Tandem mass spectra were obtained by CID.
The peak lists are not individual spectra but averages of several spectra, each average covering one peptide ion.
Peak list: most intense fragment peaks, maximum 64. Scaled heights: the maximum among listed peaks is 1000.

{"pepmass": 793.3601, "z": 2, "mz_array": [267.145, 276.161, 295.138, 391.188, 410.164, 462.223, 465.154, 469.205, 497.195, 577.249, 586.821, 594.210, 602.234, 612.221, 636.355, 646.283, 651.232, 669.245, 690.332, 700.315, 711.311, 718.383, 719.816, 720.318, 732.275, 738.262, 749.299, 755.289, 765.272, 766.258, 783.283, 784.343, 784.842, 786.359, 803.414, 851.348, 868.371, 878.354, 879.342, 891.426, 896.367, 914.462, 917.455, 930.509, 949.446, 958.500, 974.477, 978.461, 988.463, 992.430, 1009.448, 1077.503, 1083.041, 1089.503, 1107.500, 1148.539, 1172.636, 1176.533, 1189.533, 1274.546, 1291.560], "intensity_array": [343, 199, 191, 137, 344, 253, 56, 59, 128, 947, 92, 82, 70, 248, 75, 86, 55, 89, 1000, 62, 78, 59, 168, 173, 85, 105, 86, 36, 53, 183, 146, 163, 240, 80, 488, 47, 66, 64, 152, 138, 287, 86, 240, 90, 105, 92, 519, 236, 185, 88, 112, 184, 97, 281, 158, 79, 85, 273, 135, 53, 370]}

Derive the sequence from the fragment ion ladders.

Precursor m/z 793.3601, charge 2+, neutral mass 1584.706 Da.

y series, C-terminal end first, starting from the mass of water plus a proton (19.018):
y2 276.161: +257.143 = a gap that may be E + K, or R + T (this step gives no order)
y3 391.188: +115.027 = D
y4 462.223: +71.035 = A
y5 577.249: +115.026 = D
y6 690.332: +113.083 = L/I
y7 803.414: +113.082 = L/I
y8 917.455: +114.041 = N
y9 974.477: +57.022 = G
y10 1089.503: +115.026 = D
y11 1176.533: +87.030 = S
y12 1291.560: +115.027 = D
Mass difference, last y ion to MH+: 294.15 = possibly F + F

b ladder (N-terminus first), start = proton (1.007):
b2 295.138: +294.131 = possibly F + F
b3 410.164: +115.026 = D
b4 497.195: +87.031 = S
b5 612.221: +115.026 = D
b6 669.245: +57.024 = G
b7 783.283: +114.038 = N
b8 896.367: +113.084 = L/I
b9 1009.448: +113.081 = L/I

What the steps support is <294.131>DSDGNLLDAD<257.143>; they leave the rest open. L stands for leucine or isoleucine, which have the same mass.

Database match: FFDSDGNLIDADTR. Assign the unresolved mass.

Gap 294.131 -> FF (294.137)
Gap 257.143 -> TR (257.149)
Peptide mass: 1584.706 Da (calculated).

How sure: firm, 99%
Assignments: 267.145 (a2), 276.161 (y2), 295.138 (b2), 391.188 (y3), 410.164 (b3), 462.223 (y4), 465.154 (int(FDSD)), 469.205 (a4), 497.195 (b4), 577.249 (y5), 594.210 (b5-H2O), 612.221 (b5), 646.283 (y12^2+), 651.232 (b6-H2O), 669.245 (b6), 690.332 (y6), 719.816 (y13^2+), 720.318 (y13^2+ isotope), 755.289 (a7), 765.272 (b7-H2O), 766.258 (b7-NH3), 783.283 (b7), 784.343 (precursor-H2O^2+), 784.842 (precursor-NH3^2+), 803.414 (y7), 868.371 (a8), 878.354 (b8-H2O), 879.342 (b8-NH3), 896.367 (b8), 917.455 (y8), 974.477 (y9), 992.430 (b9-NH3), 1009.448 (b9), 1089.503 (y10), 1176.533 (y11), 1291.560 (y12)